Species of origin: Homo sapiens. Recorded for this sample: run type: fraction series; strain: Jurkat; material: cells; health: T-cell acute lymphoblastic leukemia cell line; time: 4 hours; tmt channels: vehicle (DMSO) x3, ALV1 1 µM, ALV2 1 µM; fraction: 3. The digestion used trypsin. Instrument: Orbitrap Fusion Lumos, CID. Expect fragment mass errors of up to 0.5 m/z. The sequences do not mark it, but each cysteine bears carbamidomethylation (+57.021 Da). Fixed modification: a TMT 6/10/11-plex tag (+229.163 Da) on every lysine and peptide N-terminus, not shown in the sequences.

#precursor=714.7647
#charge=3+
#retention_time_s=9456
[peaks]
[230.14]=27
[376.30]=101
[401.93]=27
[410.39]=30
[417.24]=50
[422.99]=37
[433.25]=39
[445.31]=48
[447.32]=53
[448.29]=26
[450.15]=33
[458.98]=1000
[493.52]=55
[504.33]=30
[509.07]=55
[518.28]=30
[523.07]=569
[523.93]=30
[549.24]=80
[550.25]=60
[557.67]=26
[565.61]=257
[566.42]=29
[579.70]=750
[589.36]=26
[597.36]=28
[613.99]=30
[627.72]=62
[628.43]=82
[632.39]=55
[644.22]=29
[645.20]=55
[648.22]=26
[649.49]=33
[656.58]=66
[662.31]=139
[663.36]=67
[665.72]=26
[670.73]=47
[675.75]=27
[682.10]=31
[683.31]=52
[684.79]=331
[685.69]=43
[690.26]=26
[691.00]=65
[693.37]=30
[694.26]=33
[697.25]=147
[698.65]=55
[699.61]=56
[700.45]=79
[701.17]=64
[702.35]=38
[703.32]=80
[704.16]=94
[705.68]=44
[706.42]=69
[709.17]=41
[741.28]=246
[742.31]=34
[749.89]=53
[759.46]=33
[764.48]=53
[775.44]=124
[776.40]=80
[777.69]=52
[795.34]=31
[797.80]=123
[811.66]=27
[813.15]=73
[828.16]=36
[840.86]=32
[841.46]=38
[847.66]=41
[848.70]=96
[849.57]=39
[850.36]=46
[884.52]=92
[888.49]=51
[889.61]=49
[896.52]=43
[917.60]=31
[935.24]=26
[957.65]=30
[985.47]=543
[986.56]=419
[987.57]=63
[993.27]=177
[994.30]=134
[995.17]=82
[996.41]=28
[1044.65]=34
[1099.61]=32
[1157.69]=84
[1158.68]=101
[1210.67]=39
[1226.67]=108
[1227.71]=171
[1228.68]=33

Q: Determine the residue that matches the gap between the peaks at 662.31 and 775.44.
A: With a residue mass of 113.08, leucine or isoleucine (L/I) matches the gap of 113.13.

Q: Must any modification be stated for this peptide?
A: None to report.

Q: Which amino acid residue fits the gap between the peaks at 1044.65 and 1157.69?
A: The match is leucine or isoleucine (L/I): gap 113.04, residue mass 113.08.

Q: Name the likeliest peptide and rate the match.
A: KLTDQLPLIIVCDR (confidence 99%)

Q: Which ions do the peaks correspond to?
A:
450.15: y3+
458.98: b4++
523.07: b5++
549.24: y4+
579.70: b6++
662.31: y5+
663.36: y5+ 13C
684.79: b8++
700.45: b2+
741.28: b9++
775.44: y6+
776.40: y6+ 13C
797.80: b10++
888.49: y7+
985.47: y8+
986.56: y8+ 13C
1044.65: b5+
1157.69: b6+
1226.67: y10+

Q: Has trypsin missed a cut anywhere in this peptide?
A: Cleavage did not occur after K1; the total is 1.

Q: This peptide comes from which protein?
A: Clathrin heavy chain 2 (CLTCL1, P53675), residues 767 to 780 (not unique: other genes encoding it, 1).

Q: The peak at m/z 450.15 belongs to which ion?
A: m/z: 450.15 | Ion: y3+ | Description: the last 3 residues (CDR), charge 1+